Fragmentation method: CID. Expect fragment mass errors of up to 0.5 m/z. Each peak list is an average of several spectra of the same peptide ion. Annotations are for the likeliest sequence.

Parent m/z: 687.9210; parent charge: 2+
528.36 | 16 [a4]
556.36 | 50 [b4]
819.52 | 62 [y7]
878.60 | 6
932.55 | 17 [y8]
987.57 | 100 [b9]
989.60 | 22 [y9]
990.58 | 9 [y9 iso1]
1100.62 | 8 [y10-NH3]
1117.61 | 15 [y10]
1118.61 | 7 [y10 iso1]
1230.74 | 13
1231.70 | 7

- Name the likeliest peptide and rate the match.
  (itraq4)-IQGIGAGFVPK(itraq4)
Estimated probability: 99%